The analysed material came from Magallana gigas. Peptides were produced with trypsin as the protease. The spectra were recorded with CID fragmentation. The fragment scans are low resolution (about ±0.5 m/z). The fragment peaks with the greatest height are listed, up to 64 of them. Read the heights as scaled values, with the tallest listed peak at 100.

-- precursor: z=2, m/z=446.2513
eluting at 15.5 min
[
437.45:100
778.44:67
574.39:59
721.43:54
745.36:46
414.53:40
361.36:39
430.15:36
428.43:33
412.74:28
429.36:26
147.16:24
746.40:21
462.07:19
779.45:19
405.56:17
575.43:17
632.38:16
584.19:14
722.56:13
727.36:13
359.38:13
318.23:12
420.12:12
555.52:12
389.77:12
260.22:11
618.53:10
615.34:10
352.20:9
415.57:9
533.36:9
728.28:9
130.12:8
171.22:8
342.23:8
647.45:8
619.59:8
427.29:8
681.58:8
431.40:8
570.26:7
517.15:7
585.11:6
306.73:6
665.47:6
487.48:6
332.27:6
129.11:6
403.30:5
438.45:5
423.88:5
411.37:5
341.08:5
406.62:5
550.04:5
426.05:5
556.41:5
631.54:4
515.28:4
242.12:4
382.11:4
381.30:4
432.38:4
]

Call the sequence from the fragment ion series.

The precursor appears at m/z 446.2513 with charge 2+; its neutral mass is 890.488 Da.

y series read C-terminus first; origin at water plus a proton (19.018):
y1 147.16: +128.14 = K/Q
y2 260.22: +113.06 = L/I
y3 359.38: +99.16 = V
y4 487.48: +128.10 = K/Q
y5 574.39: +86.91 = S
y6 721.43: +147.04 = possibly F, or M(+15.99)
y7 778.44: +57.01 = G
How far from the last y ion to MH+? 113.06 = L/I

b-ion series, N-terminus onward, starting at 1.007 (a proton):
b2 171.22: +170.21 = a gap consistent with A + V, or G + L/I
b3 318.23: +147.01 = possibly F, or M(+15.99)
b5 533.36: +215.13 = a gap consistent with K/Q + S, or N + T
b6 632.38: +99.02 = V
b7 745.36: +112.98 = L/I
Difference between MH+ less water and the last b ion: 128.12 = K/Q

Partial sequence: LG<147.01>S(K/Q)VL(K/Q). Each L may be isoleucine.

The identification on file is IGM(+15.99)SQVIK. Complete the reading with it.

- M(+15.99): calculated 147.035, observed 147.01
The whole peptide comes to 890.490 Da, against 890.488 measured.

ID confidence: high, 99%
Peaks accounted for: 437.45: p-18(2+), 778.44: y_7, 574.39: y_5, 721.43: y_6, 745.36: b_7, 361.36: y_6(2+), 147.16: y_1, 746.40: b_7 13C, 779.45: y_7 13C, 575.43: y_5 13C, 632.38: b_6, 722.56: y_6 13C, 727.36: b_7-18, 359.38: y_3, 318.23: b_3, 389.77: y_7(2+), 260.22: y_2, 615.34: b_6-17, 533.36: b_5, 130.12: y_1-17, 171.22: b_2, 342.23: y_3-17, 487.48: y_4, 129.11: y_1-18, 515.28: b_5-18